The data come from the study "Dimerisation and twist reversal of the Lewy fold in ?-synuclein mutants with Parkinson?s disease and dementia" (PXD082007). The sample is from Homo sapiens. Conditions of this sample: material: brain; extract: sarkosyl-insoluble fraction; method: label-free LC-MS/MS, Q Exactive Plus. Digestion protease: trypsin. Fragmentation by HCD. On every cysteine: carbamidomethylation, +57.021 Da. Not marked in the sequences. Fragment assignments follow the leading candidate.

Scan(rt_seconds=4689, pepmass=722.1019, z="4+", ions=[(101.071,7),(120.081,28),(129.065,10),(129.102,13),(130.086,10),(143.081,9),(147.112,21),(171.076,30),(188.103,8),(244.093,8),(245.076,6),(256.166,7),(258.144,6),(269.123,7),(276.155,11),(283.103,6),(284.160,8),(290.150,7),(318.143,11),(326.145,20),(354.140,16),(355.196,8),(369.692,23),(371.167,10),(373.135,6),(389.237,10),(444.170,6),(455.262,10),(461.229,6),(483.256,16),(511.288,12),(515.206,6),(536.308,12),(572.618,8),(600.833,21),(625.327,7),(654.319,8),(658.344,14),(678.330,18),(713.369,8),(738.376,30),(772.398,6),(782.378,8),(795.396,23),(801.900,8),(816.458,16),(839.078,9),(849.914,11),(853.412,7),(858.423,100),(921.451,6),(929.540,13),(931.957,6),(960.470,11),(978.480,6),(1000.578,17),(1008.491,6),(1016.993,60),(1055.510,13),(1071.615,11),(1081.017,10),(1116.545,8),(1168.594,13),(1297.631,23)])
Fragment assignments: 101.071 [a2], 120.081 [immonium F], 129.065 [b2], 129.102 [y1-H2O], 130.086 [y1-NH3], 143.081 [int(P[+15.9949]G-CO)], 147.112 [y1], 171.076 [int(P[+15.9949]G)], 283.103 [b4-NH3], 284.160 [y3-NH3], 318.143 [int(P[+15.9949]GF)], 354.140 [b5-NH3], 355.196 [int(AP[+15.9949]GI)], 369.692 [y8++], 371.167 [b5], 483.256 [int(P[+15.9949]GIAGA)], 511.288 [y5], 572.618 [y19+++], 625.327 [y7], 654.319 [b8], 678.330 [y22+++], 738.376 [y8], 782.378 [b10], 795.396 [y9], 801.900 [y18++], 839.078 [y28+++], 849.914 [y19-NH3++], 853.412 [b11], 858.423 [y19++], 931.957 [y20++], 960.470 [y21++], 1016.993 [y22++], 1081.017 [y24++], 1116.545 [y25++]
First choice: GANGAP[+15.9949]GIAGAP[+15.9949]GFP[+15.9949]GARGPSGPQGP[+15.9949]GGPP[+15.9949]GPK (prob. 35%) / another sequence or form (prob. 65%)
Precursor neutral mass: 2884.378 Da